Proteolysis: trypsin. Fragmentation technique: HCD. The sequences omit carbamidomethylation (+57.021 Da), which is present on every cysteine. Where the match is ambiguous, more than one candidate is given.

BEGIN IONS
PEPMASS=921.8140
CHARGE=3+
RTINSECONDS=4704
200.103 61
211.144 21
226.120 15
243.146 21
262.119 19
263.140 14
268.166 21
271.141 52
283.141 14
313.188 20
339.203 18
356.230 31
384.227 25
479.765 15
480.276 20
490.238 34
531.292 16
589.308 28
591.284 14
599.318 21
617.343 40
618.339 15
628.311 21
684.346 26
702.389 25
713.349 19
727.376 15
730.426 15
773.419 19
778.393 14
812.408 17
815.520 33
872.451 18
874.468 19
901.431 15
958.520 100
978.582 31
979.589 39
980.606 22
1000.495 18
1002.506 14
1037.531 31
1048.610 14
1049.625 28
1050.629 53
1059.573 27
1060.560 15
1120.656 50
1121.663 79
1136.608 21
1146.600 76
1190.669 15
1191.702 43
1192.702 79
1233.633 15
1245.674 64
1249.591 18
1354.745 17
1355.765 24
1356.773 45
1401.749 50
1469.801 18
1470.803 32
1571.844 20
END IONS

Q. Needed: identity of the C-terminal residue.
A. Lysine (K).

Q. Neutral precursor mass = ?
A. Neutral mass: 2762.420 Da; formula: (m/z − 1.00728) × 3.

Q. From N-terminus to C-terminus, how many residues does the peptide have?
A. It has 26 residues.

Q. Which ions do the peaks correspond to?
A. 480.276 -> y(4), 617.343 -> y(5), 730.426 -> y(6), 958.520 -> y(8), 479.765 -> y(8)^2, 1059.573 -> y(9), 1146.600 -> y(10), 1245.674 -> y(11), 1401.749 -> y(13), 200.103 -> b(3), 271.141 -> b(4), 384.227 -> b(5), 531.292 -> b(6), 872.451 -> b(9), 1249.591 -> b(12), 628.311 -> b(7)-17, 727.376 -> b(8)-17, 1002.506 -> b(10)-17, 243.146 -> a(4), 356.230 -> a(5), 313.188 -> internal-GAAL, 713.349 -> internal-PMLHYA

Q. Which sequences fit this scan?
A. AGAALFNVQFDDIGVVSTPMLHYAVK (0.99)

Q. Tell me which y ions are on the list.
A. y4, y5, y6, y8, y9, y10, y11 and y13.

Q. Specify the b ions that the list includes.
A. b3, b4, b5, b6, b9 and b12.

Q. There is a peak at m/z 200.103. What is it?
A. Ion: b(3). m/z: 200.103. Corresponds to the first 3 residues (AGA), charge 1+.

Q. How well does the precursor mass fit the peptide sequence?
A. The mass error is +3.6 ppm, as the calculated m/z is 921.8107.